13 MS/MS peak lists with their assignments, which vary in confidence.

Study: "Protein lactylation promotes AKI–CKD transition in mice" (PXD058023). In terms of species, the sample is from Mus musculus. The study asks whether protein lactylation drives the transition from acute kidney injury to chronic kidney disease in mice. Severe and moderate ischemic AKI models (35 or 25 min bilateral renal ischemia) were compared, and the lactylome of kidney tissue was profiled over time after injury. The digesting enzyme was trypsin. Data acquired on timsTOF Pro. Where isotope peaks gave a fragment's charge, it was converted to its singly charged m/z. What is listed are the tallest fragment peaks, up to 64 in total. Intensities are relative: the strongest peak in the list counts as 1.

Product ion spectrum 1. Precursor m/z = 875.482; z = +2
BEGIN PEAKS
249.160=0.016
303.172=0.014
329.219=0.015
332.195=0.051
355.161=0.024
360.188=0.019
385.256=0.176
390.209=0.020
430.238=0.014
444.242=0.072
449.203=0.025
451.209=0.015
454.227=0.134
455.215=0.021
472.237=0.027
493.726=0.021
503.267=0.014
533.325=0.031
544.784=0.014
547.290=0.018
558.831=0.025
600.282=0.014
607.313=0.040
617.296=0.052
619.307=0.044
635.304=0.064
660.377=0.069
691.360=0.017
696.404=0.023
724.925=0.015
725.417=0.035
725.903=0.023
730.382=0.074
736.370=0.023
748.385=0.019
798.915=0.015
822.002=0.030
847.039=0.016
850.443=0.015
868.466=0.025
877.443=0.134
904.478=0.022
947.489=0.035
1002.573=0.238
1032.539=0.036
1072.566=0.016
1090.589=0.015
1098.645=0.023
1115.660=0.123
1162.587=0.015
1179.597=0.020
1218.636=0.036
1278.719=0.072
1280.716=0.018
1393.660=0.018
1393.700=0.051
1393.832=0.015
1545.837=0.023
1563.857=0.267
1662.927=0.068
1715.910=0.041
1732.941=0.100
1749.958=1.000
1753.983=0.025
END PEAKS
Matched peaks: y3 (385.256), a5 (444.242), int N[+0.9840]GLY (449.203), b5-H2O (454.227), b5-NH3 (455.215), b5 (472.237), a6 (607.313), b6-H2O (617.296), b6 (635.304), y5 (660.377), y10^2+ (696.404), y11^2+ (724.925), b7-H2O (730.382), b7 (748.385), y7 (1002.573), b9-H2O (1072.566), b9 (1090.589), y8-NH3 (1098.645), y8 (1115.660), b10 (1218.636), y9 (1278.719), y12 (1563.857), y13 (1662.927), precursor (1749.958)
Assignment: SVN[+0.9840]GLYIQK[+86.0368]QFPIR - good, 90%
Modifications: deamidation on N3 and hydroxyisobutyrylation on K9; Formula: C81H128N20O23; Share of listed intensity explained: 70%; Protein match: Heparin cofactor 2 (Serpind1, P49182); Species: Mus musculus

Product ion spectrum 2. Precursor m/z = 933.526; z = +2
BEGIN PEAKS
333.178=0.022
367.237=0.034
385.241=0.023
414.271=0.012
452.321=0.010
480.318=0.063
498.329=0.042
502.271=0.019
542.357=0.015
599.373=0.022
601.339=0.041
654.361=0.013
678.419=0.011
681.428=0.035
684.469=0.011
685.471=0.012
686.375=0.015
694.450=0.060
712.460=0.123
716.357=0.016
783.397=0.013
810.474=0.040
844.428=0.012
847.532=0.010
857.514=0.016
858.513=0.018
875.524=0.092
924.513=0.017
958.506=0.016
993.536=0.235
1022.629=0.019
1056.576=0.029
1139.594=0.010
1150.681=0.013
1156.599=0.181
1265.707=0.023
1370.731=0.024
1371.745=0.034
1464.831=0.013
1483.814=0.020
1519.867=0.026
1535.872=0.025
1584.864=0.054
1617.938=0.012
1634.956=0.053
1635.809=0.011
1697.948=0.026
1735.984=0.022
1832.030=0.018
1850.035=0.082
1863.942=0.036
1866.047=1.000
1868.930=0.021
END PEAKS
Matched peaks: y4 (414.271), b4 (502.271), b5 (601.339), y7 (681.428), b6 (716.357), y8 (810.474), b7 (844.428), precursor-H2O^2+ (924.513), y10 (1022.629), b9 (1056.576), y11 (1150.681), y12 (1265.707), precursor (1866.047)
Assignment: K[+72.0211]MGLVDQLVEPLGPGIK - tentative, 40%; else other - tentative, 60%

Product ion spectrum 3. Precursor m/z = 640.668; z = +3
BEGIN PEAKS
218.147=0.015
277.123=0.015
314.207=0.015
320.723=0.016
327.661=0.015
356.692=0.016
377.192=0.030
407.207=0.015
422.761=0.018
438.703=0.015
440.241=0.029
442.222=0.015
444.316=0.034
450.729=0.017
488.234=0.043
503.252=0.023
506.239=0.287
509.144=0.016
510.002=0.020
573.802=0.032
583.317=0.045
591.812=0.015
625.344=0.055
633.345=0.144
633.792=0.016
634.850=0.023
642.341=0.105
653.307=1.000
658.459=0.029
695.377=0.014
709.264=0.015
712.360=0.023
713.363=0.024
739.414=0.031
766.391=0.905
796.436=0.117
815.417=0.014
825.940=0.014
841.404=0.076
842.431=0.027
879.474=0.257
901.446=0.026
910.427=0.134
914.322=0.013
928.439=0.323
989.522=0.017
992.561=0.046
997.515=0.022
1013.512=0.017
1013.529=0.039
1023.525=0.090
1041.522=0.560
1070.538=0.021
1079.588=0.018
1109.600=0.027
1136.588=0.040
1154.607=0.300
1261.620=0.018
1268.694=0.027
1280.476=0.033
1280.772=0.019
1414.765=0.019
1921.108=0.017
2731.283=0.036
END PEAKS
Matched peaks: int SLL (314.207), y3 (377.192), y7^2+ (440.241), y4-H2O (488.234), y4 (506.239), b4 (583.317), b10-H2O^2+ (625.344), y5 (653.307), b5 (712.360), y6 (766.391), b6 (841.404), y7 (879.474), b7-H2O (910.427), b7 (928.439), y8 (992.561), a8 (1013.529), b8 (1041.522), y9 (1079.588), b9-H2O (1136.588), b9 (1154.607), b11 (1414.765)
Assignment: DRPK[+86.0368]EESLLLFEAMR - good, 90%
Modifications: hydroxyisobutyrylation on K4; Formula: C84H138N22O27S; Share of listed intensity explained: 77%; Protein match: Glutamine--tRNA ligase (Qars1, Q8BML9); Species: Mus musculus

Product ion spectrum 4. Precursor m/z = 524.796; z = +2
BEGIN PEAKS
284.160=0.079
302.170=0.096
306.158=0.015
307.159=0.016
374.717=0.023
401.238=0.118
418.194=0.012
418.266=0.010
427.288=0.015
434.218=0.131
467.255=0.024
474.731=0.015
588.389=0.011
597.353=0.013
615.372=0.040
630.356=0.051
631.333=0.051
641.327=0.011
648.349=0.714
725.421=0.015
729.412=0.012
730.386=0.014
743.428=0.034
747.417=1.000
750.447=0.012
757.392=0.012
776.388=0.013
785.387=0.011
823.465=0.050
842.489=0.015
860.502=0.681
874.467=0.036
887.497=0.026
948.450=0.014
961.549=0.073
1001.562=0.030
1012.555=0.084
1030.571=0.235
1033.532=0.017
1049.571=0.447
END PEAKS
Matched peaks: b3-H2O (284.160), b3 (302.170), y2 (306.158), b4 (401.238), int IVK[+86.0368] (427.288), y3 (434.218), b5 (615.372), y4 (648.349), b6-H2O (725.421), y5-NH3 (730.386), b6 (743.428), y5 (747.417), y6 (860.502), b7 (874.467), y7 (961.549)
Assignment: STIVK[+86.0368]QMR - good, 90%
Modifications: hydroxyisobutyrylation on K5; Formula: C44H81N13O14S; Share of listed intensity explained: 72%

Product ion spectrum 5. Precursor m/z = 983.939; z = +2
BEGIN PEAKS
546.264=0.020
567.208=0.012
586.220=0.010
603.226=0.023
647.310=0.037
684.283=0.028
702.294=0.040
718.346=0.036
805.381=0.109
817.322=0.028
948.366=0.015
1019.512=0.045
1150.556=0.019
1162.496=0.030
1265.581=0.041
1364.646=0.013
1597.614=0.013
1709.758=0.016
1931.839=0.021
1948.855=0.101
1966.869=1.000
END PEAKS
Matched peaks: y5 (546.264), b5 (603.226), y6 (647.310), b6-H2O (684.283), b6 (702.294), y7 (718.346), y8 (805.381), b7 (817.322), b8 (948.366), y9 (1019.512), y10 (1150.556), b9 (1162.496), y11 (1265.581), y12 (1364.646), y15 (1709.758), precursor (1966.869)
Assignment: EQESEVDMK[+86.0368]SATDNAAR - good, 90%
Modifications: hydroxyisobutyrylation on K9; Formula: C77H127N23O35S; Share of listed intensity explained: 91%; Protein match: NADH dehydrogenase [ubiquinone] iron-sulfur protein 8, mitochondrial (Ndufs8, Q8K3J1); Species: Mus musculus

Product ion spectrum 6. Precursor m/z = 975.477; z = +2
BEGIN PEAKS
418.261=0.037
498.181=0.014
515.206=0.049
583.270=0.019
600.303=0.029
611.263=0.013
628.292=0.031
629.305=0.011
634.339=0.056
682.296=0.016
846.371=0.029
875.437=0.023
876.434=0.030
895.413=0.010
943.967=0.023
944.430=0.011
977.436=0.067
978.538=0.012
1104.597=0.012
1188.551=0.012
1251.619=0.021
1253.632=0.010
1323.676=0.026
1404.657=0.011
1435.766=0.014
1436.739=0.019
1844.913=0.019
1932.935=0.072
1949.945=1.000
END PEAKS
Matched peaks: y4 (418.261), b5-NH3 (498.181), b5 (515.206), b6-NH3 (611.263), b6 (628.292), y6 (634.339), b7-NH3 (682.296), b8 (846.371), y15^2+ (875.437), y9 (1104.597), b10 (1188.551), y10 (1251.619), y12 (1435.766), precursor (1949.945)
Assignment: AENEALAM[+15.9949]QK[+86.0368]QSEGLTK - good, 85%; else other - speculative, 15%
Modifications: oxidation on M8 and hydroxyisobutyrylation on K10; Formula: C80H136N22O32S; Share of listed intensity explained: 78%; Protein match: B-cell receptor-associated protein 31 (Bcap31, Q61335); Species: Mus musculus

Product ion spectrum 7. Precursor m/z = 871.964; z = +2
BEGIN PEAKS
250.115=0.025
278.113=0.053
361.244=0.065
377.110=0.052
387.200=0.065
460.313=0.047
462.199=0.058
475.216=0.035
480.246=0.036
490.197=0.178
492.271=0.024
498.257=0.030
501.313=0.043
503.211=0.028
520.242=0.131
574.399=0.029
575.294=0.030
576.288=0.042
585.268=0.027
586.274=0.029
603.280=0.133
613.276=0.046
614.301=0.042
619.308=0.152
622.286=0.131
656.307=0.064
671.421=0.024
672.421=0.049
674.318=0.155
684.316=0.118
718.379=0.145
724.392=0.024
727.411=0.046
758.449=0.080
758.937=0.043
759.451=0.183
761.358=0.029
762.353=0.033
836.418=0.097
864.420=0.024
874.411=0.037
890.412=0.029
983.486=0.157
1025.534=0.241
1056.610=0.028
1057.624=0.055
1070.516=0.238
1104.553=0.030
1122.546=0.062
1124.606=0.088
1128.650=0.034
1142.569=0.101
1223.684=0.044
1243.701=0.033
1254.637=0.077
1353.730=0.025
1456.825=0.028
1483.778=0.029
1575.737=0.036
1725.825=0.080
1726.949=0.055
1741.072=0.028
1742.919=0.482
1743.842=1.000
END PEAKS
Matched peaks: a2 (250.115), b2 (278.113), y2 (361.244), y3 (460.313), b4-NH3 (503.211), b4 (520.242), b5 (619.308), b6 (718.379), y11-H2O^2+ (724.392), y7 (1025.534), y8 (1124.606), y9 (1223.684)
Assignment: YNIEVVC[+57.0215]EYIVK[+86.0368]K - fair, 75%; else YNIEVVC[+57.0215]EYIVKK[+86.0368] - speculative, 15%
Too few site-determining ions to place the modification firmly.

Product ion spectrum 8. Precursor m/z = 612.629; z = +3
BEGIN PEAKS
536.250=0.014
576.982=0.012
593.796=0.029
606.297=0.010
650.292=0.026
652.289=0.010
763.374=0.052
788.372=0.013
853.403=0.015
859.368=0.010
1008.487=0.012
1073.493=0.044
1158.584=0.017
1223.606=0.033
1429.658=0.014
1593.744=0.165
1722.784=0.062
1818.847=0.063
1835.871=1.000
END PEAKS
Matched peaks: y4 (536.250), b9^2+ (593.796), y5 (650.292), y6 (763.374), y12-H2O^2+ (788.372), b7 (859.368), b8 (1073.493), b11 (1429.658), y12 (1593.744), y13 (1722.784), precursor (1835.871)
Assignment: LEEDKDEK[+86.0368]INEMTR - good, 90%
Modifications: hydroxyisobutyrylation on K8; Formula: C75H126N20O31S; Share of listed intensity explained: 89%; Protein match: Ankycorbin (Rai14, Q9EP71); Species: Mus musculus

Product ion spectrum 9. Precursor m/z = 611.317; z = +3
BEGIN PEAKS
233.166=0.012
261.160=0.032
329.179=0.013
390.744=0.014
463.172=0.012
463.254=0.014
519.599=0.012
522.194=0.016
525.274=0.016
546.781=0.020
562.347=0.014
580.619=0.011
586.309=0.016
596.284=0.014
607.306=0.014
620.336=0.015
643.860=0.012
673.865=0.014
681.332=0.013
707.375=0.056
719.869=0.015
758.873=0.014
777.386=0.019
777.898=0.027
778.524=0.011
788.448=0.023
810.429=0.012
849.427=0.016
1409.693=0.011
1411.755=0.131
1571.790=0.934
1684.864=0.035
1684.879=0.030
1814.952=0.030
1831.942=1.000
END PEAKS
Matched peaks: a2 (233.166), b2 (261.160), y3-H2O (329.179), y7^2+ (463.254), y13-H2O^2+ (777.386), y13-NH3^2+ (777.898), y6 (788.448), y12 (1411.755), y13 (1571.790), y14 (1684.864), precursor (1831.942)
Assignment: FIC[+57.0215]GTQSIHK[+86.0368]NLEAK - tentative, 40%; else other - tentative, 60%

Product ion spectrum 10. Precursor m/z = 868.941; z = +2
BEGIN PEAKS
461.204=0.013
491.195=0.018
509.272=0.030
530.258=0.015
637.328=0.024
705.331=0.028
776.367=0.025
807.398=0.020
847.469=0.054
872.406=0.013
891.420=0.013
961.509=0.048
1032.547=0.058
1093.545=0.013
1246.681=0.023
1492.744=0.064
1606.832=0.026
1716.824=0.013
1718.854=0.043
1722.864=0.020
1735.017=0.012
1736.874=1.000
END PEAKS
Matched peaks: int DMK[+86.0368] (461.204), b4 (491.195), y5 (509.272), y6 (637.328), b5 (705.331), b6 (776.367), y8 (847.469), b7-H2O (872.406), y9 (961.509), y10 (1032.547), y11 (1246.681), y13 (1492.744), precursor (1736.874)
Assignment: MLDMK[+86.0368]ANPIQGFSAK - good, 90%
Modifications: hydroxyisobutyrylation on K5; Formula: C76H125N19O23S2; Share of listed intensity explained: 89%; Protein match: Cytochrome c oxidase subunit 4 isoform 1, mitochondrial (Cox4i1, P19783); Species: Mus musculus

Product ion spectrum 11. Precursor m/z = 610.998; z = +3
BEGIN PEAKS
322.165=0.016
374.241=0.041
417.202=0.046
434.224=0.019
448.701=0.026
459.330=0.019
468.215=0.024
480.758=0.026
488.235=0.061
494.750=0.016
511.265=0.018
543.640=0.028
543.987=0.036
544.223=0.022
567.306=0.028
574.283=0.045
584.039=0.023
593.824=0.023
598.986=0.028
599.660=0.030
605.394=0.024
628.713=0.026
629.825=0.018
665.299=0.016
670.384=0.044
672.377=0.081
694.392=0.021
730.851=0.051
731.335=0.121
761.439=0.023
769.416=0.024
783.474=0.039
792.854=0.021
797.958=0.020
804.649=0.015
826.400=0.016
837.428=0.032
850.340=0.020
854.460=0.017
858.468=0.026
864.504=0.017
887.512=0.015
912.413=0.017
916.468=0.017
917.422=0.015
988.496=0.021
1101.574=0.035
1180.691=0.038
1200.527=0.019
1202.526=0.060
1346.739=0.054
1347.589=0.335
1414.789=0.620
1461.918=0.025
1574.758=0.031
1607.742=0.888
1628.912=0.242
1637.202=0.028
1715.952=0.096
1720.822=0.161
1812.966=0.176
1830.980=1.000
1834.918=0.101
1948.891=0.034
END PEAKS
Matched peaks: b3 (417.202), b7^2+ (468.215), b4 (488.235), y13^3+ (543.640), y6 (670.384), y11^2+ (672.377), y7 (783.474), y14^2+ (858.468), b7-H2O (917.422), y10 (1180.691), y12 (1414.789), y13 (1628.912), y14 (1715.952), precursor (1830.980)
Assignment: DSK[+86.0368]AYFHLLNQIAPK - good, 90%
Modifications: hydroxyisobutyrylation on K3; Formula: C85H131N21O24; Share of listed intensity explained: 45%

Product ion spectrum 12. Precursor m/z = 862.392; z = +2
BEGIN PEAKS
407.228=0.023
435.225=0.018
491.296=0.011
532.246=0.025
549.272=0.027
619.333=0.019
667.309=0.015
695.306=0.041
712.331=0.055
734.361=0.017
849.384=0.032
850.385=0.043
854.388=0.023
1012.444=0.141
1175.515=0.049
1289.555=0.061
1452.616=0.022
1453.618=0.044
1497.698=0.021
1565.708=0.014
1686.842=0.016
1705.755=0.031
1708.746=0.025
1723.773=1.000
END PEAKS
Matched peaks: a4 (407.228), b4 (435.225), b5-NH3 (532.246), b5 (549.272), y4 (619.333), b6-NH3 (695.306), b6 (712.331), y5 (734.361), y6 (849.384), y7 (1012.444), y8 (1175.515), y9 (1289.555), y10 (1452.616), y11 (1565.708), precursor (1723.773)
Assignment: TGLYNYYDDEK[+86.0368]EK - good, 90%
Modifications: hydroxyisobutyrylation on K11; Formula: C77H110N16O29; Share of listed intensity explained: 87%; Protein match: Serpin H1 (Serpinh1, P19324); Species: Mus musculus

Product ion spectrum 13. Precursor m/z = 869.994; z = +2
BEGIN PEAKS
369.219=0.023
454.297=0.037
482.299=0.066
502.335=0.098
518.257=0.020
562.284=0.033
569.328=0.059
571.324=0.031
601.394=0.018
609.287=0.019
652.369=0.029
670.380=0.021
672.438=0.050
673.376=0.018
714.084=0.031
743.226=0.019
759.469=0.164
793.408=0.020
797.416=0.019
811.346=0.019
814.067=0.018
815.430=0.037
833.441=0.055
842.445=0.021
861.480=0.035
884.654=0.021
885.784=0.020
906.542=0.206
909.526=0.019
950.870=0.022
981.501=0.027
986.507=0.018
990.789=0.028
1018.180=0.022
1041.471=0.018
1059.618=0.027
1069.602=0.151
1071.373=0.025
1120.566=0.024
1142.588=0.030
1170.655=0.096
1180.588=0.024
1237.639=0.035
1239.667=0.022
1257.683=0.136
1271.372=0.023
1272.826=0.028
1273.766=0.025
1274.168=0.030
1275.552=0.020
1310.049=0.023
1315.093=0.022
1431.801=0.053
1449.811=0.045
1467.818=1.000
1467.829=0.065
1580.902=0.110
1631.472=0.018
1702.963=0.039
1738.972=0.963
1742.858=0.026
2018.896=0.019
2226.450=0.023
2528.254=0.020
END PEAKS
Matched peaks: b4 (369.219), b5 (482.299), y3 (502.335), int PLSTY (562.284), b6 (569.328), y4 (601.394), b7-H2O (652.369), b7 (670.380), y5 (672.438), y6 (759.469), b8-H2O (815.430), b8 (833.441), precursor-NH3^2+ (861.480), y7 (906.542), y8 (1069.602), b11-H2O (1120.566), y9 (1170.655), b12 (1237.639), y10-H2O (1239.667), y10 (1257.683), y12-H2O (1449.811), y12 (1467.818), y13 (1580.902), precursor (1738.972)
Assignment: TGLPLSTYFSAVK[+86.0368]LR - good, 90%
Modifications: hydroxyisobutyrylation on K13; Formula: C81H131N19O23; Share of listed intensity explained: 78%